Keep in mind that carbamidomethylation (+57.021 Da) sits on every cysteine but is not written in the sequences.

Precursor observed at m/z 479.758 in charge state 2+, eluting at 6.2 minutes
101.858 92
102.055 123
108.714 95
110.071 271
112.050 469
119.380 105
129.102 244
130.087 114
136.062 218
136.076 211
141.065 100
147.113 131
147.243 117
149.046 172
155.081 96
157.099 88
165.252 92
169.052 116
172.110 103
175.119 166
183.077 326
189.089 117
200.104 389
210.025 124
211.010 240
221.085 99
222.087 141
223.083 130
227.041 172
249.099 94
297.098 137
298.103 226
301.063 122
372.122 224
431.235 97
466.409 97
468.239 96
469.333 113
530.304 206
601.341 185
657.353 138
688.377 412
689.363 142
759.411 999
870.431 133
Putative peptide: AQASAVQQR (confidence 99%)
Calculated mass: 957.4992 Da
Explained intensity: 35%
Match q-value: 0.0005
Matched peaks: y1 +R (175.119) | y3 +QQ (431.235) | y4 +V (530.304) | y5 +A (601.341) | y6 +S (688.377) | y7 +A (759.411) | b2 +AQ (200.104) | b2-NH3 (183.077) | a2 (172.110)

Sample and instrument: Enzyme: trypsin. Peptides were fragmented with HCD and the spectra were recorded on Orbitrap Exploris 240.